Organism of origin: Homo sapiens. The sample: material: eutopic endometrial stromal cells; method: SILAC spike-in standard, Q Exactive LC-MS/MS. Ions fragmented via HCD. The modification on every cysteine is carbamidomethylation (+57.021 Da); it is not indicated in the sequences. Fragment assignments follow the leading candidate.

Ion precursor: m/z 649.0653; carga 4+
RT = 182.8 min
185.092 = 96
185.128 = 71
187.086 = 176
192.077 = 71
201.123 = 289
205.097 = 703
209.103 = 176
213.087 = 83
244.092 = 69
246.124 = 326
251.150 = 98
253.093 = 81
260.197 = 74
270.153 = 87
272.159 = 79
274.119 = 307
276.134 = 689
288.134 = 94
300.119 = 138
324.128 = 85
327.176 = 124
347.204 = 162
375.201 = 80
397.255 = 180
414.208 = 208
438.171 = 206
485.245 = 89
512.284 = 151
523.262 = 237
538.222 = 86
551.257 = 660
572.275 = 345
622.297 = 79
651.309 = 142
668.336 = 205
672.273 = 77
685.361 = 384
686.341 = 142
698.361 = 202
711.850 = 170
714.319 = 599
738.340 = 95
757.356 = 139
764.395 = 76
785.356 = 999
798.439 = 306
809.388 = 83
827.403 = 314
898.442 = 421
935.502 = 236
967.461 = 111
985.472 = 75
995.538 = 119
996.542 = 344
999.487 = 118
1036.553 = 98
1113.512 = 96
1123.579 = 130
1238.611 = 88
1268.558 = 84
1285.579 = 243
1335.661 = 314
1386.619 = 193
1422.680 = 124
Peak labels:
260.197 y2
397.255 y3
512.284 y4
698.361 y5
827.403 y6
414.208 y6²⁺
898.442 y7
999.487 y8
1285.579 y11
1386.619 y12
276.134 b3
809.388 y6-H2O
1268.558 y11-NH3
375.201 internal FGAV
Best candidate: FAGSQRFGAVWTGDNTAEWDHLK (good)
Monoisotopic mass: 2592.2146 Da | Precursor error: +6.7 ppm | Matched intensity: 23% | From protein: Neutral alpha-glucosidase AB (GANAB, Q14697) | Protein's organism: Homo sapiens | Observed mass: 2592.232 Da